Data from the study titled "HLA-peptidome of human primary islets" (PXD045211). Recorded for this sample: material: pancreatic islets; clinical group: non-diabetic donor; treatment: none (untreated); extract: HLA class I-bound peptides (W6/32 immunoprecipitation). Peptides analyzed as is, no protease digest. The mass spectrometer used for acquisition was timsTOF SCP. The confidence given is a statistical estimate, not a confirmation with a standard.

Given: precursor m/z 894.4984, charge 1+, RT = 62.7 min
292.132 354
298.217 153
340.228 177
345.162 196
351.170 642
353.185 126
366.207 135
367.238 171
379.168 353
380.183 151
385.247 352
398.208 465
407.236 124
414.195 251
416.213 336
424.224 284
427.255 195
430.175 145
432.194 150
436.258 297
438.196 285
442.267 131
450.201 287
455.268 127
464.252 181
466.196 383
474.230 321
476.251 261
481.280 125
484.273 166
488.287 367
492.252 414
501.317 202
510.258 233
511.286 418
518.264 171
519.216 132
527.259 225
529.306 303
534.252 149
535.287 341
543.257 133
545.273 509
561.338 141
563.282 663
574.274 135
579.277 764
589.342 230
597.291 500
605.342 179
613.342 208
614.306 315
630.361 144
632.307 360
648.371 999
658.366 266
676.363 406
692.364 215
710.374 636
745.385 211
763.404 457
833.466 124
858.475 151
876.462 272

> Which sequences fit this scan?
{"ALLSSGFSL": 0.99}

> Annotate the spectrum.
366.207 [y3] | 510.258 [y5] | 597.291 [y6] | 710.374 [y7] | 298.217 [b3] | 385.247 [b4] | 529.306 [b6] | 676.363 [b7] | 763.404 [b8] | 492.252 [y5-H2O] | 579.277 [y6-H2O] | 692.364 [y7-H2O] | 367.238 [b4-H2O] | 511.286 [b6-H2O] | 658.366 [b7-H2O] | 745.385 [b8-H2O] | 648.371 [a7] | 292.132 [int(SGF)] | 379.168 [int(SSGF)]

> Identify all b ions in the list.
b3, b4, b6, b7 and b8.

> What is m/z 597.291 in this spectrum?
m/z 597.291, ion y6, the last 6 residues (SSGFSL), charge 1+.

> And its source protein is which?
Heat shock protein HSP 90-alpha (HSP90AA1, P07900), residues 670 to 678 (not unique: other genes encoding it, 2).